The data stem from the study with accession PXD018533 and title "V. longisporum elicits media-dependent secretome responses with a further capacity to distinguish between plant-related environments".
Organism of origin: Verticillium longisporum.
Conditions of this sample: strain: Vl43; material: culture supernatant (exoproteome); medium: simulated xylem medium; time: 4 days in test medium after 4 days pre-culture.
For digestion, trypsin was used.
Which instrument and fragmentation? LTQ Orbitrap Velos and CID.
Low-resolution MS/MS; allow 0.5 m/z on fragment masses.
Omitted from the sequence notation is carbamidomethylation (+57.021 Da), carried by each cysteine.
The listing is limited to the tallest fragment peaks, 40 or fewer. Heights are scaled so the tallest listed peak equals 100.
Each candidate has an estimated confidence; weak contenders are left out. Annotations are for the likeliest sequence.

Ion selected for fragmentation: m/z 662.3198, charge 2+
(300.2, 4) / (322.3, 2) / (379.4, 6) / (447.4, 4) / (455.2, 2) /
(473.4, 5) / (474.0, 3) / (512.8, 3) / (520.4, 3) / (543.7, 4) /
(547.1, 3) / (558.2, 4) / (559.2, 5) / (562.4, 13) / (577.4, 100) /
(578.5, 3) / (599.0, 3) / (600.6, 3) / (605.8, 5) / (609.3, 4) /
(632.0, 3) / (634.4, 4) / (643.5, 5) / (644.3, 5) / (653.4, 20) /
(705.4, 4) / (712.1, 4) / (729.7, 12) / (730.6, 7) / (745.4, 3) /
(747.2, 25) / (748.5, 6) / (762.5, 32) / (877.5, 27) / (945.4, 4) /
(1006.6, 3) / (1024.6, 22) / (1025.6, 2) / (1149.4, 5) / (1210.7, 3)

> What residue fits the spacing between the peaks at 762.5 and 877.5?
gap=115.0; residue=aspartate (D); residue mass=115.0

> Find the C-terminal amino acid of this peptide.
That is arginine (R).

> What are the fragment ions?
322.3 → y2
379.4 → y3
577.4 → y5
705.4 → y6
762.5 → y7
877.5 → y8
1024.6 → y9
512.8 → y9^2
1210.7 → y11
605.8 → y11^2
300.2 → b3
447.4 → b4
562.4 → b5
747.2 → b7
945.4 → b9
1149.4 → b11
745.4 → y7-NH3
1006.6 → y9-H2O
653.4 → precursor-H2O^2
578.5 → y5 iso1
1025.6 → y9 iso1

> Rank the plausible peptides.
IGEFDGQPTGFR
Estimated confidence: confident, 99%

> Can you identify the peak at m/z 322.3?
m/z 322.3 = y2; the last 2 residues (FR), charge 1+.